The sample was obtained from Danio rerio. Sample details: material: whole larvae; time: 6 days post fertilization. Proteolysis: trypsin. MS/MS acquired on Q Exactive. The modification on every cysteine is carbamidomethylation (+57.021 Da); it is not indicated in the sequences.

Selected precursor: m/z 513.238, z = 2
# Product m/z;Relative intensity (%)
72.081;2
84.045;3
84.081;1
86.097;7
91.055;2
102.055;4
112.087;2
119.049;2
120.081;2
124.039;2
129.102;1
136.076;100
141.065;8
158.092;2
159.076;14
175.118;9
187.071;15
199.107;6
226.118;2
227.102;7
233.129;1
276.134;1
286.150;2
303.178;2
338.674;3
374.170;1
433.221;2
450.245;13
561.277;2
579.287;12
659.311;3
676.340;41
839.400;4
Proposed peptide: GEYPEFQR
How sure: very strong, 99%
Formula: C46H64N12O15
Explained intensity: 90%
Protein: Gamma-crystallin N-B (crygnb, Q6DGY7)
Observed mass: 1024.461 Da
Assignments: 84.045 = imm(E-H2O), 102.055 = imm(E), 112.087 = imm(R-NH3), 120.081 = imm(F), 136.076 = imm(Y), 158.092 = y1-NH3, 159.076 = a2, 175.118 = y1, 187.071 = b2, 199.107 = PE-CO internal, 227.102 = PE internal, 276.134 = FQ internal, 286.150 = y2-NH3, 303.178 = y2, 338.674 = y5++, 374.170 = PEF internal, 433.221 = y3-NH3, 450.245 = y3, 561.277 = y4-H2O, 579.287 = y4, 659.311 = y5-NH3, 676.340 = y5, 839.400 = y6